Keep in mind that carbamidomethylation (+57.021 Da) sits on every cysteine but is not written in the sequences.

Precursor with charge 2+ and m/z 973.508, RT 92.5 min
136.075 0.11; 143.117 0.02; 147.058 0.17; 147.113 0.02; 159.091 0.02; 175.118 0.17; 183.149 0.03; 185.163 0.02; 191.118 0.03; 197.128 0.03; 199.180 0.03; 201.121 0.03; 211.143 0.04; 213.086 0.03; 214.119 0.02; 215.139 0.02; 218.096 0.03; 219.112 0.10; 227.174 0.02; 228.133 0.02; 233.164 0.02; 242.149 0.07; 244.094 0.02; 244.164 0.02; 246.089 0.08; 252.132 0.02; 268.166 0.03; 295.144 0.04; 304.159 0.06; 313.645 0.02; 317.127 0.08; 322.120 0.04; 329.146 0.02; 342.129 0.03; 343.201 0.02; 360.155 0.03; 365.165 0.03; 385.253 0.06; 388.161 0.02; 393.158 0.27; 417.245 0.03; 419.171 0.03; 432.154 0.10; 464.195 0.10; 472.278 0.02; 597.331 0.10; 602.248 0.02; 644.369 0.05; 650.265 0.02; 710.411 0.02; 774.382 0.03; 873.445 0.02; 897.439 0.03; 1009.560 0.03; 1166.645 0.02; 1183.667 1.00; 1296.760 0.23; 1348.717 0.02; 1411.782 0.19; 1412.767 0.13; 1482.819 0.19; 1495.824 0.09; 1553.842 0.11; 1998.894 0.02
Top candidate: [Carbamyl]-AFMAADLPSELINLLER
Confidence: 0.70
Measured neutral mass: 1945.001 Da
Matched peaks:
136.075 0.11 (unknown); 143.117 0.02 (unknown); 147.058 0.17 (unknown); 147.113 0.02 (unknown); 159.091 0.02 (unknown); 175.118 0.17 (y1); 183.149 0.03 (internal LP-CO); 185.163 0.02 (unknown); 191.118 0.03 (unknown); 197.128 0.03 (unknown); 199.180 0.03 (internal LI-CO); 201.121 0.03 (unknown); 211.143 0.04 (internal LP); 213.086 0.03 (unknown); 214.119 0.02 (unknown); 215.139 0.02 (unknown); 218.096 0.03 (unknown); 219.112 0.10 (unknown); 227.174 0.02 (internal LI); 228.133 0.02 (internal IN); 233.164 0.02 (unknown); 242.149 0.07 (unknown); 244.094 0.02 (unknown); 244.164 0.02 (unknown); 246.089 0.08 (unknown); 252.132 0.02 (unknown); 268.166 0.03 (unknown); 295.144 0.04 (unknown); 304.159 0.06 (y2); 313.645 0.02 (unknown); 317.127 0.08 (unknown); 322.120 0.04 (unknown); 329.146 0.02 (unknown); 342.129 0.03 (unknown); 343.201 0.02 (unknown); 360.155 0.03 (unknown); 365.165 0.03 (a3); 385.253 0.06 (unknown); 388.161 0.02 (unknown); 393.158 0.27 (b3); 417.245 0.03 (y3); 419.171 0.03 (unknown); 432.154 0.10 (unknown); 464.195 0.10 (b4); 472.278 0.02 (unknown); 597.331 0.10 (unknown); 602.248 0.02 (unknown); 644.369 0.05 (y5); 650.265 0.02 (b6); 710.411 0.02 (unknown); 774.382 0.03 (unknown); 873.445 0.02 (unknown); 897.439 0.03 (unknown); 1009.560 0.03 (unknown); 1166.645 0.02 (y10-NH3); 1183.667 1.00 (y10); 1296.760 0.23 (y11); 1348.717 0.02 (unknown); 1411.782 0.19 (y12); 1412.767 0.13 (unknown); 1482.819 0.19 (y13); 1495.824 0.09 (unknown); 1553.842 0.11 (y14); 1998.894 0.02 (unknown)

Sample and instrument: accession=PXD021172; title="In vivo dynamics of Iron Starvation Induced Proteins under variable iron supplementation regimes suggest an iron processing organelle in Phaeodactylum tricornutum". Sampled organism(s): Phaeodactylum tricornutum. Conditions of this sample: material: cells. The sample was digested using trypsin. Analysis was carried out on Q Exactive Plus.